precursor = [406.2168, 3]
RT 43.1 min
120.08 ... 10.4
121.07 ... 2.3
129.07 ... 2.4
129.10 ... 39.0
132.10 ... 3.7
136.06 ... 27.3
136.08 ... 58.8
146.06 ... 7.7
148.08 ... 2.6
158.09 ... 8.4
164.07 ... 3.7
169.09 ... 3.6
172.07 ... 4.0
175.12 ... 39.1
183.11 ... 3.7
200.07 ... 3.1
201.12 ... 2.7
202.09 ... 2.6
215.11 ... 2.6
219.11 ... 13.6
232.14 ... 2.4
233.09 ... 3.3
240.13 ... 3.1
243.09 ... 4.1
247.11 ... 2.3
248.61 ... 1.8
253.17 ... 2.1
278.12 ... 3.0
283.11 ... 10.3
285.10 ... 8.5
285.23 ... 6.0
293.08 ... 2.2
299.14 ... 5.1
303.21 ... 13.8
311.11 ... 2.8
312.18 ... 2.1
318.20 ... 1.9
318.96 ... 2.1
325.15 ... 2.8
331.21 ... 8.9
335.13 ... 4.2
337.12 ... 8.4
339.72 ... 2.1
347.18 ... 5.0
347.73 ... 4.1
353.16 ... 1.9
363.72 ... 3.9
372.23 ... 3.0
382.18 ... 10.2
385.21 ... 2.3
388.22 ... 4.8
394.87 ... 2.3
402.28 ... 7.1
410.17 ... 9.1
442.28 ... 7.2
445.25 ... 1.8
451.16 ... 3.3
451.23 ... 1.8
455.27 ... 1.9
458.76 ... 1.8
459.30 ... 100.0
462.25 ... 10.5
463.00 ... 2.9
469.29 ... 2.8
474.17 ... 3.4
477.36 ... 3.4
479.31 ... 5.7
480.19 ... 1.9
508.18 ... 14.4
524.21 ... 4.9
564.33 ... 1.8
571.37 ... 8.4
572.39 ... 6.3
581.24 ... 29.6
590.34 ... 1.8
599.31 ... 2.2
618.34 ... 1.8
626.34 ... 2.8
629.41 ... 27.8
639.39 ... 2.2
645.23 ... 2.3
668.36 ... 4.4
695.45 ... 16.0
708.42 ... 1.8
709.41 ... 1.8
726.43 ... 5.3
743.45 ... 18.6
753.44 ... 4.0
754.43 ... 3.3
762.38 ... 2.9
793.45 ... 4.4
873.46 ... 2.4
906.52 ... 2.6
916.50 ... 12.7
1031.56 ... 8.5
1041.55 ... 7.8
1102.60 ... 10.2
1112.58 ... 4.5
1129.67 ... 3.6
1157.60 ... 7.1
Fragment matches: 175.12 = y1; 232.14 = y2; 331.21 = y3; 462.25 = y4; 599.31 = y5; 762.38 = y6; 1031.56 = y8; 1102.60 = y9; 455.27 = b4; 618.34 = b5; 215.11 = y2-17; 451.23 = y7-17^2; 158.09 = a2; 590.34 = a5; 136.08 = imm. Y
Suggested sequence: NALRYHMVGR (99%)
Calculated mass: 1215.6295 Da | Precursor mass error: -0.8 ppm | Share of listed intensity explained: 21% | Cleavages seen: 8 of 9 | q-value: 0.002 | Protein match: Transforming growth factor-beta-induced protein ig-h3 (TGFBI, Q15582) | Protein's organism: Homo sapiens
Probably co-isolated: M[+15.9949]YYNGIGVKR, 3+, precursor 406.21. Ions: 303.21 = y2; 311.11 = b2; 402.28 = y3; 459.30 = y4; 474.17 = b3; 572.39 = y5; 629.41 = y6; 645.23 = b5; 743.45 = y7; 906.52 = y8

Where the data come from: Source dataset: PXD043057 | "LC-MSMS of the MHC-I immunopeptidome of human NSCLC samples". The specimen is from Homo sapiens. The peptides were not produced by a protease digestion step. The instrument used was orbitrap.